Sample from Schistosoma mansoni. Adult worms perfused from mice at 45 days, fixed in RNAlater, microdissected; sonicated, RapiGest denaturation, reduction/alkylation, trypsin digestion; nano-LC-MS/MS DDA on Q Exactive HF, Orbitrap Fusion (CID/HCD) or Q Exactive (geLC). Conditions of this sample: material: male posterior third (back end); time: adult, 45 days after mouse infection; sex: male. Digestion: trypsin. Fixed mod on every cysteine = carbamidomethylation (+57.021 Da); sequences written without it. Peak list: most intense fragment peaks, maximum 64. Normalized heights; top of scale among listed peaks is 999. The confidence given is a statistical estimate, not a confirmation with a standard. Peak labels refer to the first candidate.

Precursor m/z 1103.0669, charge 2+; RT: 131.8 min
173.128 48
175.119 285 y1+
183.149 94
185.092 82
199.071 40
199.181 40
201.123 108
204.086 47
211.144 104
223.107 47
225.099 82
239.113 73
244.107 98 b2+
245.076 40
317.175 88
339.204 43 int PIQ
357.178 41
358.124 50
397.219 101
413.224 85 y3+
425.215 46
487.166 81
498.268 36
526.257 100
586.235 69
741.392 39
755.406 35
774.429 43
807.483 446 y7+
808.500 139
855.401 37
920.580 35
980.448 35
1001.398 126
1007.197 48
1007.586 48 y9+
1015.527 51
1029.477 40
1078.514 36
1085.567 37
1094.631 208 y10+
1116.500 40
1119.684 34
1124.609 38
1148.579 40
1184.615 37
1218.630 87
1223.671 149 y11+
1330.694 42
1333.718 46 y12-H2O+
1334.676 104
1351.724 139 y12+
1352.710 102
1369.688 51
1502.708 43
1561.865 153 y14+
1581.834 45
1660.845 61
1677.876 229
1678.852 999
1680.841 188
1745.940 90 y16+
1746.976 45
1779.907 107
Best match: GWESPSPIQESSIPIALTHR
Probability correct: 99%
Modifications: none; Elemental formula: C98H153N27O31; Precursor error: -1.5 ppm; Matched intensity: 29%; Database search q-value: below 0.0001; From protein: RNA helicase (A0A3Q0KVF3); Precursor neutral mass: 2204.119 Da; Residues the ladder does not order: G1-W2, E3-S4, P5-S6, P7-I8, S12-I13, P14-L17, T18-H19